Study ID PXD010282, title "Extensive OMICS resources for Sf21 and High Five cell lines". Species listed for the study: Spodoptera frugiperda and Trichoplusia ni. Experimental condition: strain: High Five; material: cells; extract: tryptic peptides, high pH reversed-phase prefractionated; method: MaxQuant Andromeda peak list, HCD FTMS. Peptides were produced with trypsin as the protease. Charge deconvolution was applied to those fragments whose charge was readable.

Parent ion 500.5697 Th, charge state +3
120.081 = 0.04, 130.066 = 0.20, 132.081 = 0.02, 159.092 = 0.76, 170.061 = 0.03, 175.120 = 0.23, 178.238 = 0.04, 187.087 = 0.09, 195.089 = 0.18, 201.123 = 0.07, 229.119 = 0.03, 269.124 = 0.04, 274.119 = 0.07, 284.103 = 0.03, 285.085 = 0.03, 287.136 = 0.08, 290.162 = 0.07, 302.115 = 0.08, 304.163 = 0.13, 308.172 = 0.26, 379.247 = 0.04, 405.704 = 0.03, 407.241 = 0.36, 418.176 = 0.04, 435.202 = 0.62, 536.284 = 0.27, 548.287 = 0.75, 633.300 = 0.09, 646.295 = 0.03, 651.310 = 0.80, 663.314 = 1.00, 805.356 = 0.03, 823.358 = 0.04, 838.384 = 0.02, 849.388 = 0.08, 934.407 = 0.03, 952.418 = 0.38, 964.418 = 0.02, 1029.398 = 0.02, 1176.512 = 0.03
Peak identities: 175.120 y1 +R, 304.163 y2 +E, 435.202 y3 +M, 548.287 y4 +L, 663.314 y5 +D, 849.388 y6 +W, 964.418 y7 +D, 195.089 b2 +HG, 308.172 b3 +L, 407.241 b4 +V, 536.284 b5 +E, 651.310 b6 +D, 952.418 b8 +WD, 287.136 y2-NH3, 418.176 y3-NH3, 290.162 b3-H2O, 633.300 b6-H2O, 934.407 b8-H2O, 379.247 a4, 201.123 internal-VE-CO, 229.119 internal-VE, 274.119 internal-DW-CO, 302.115 internal-DW, 159.092 imm. W
Top hit: HGLVEDWDLMER
Assignment confidence: near certain, 99%
Could also be: none in contention
Modifications: none
Monoisotopic mass: 1498.6875 Da
Precursor mass error: -0.1 ppm
Residues the ladder does not order: H1-G2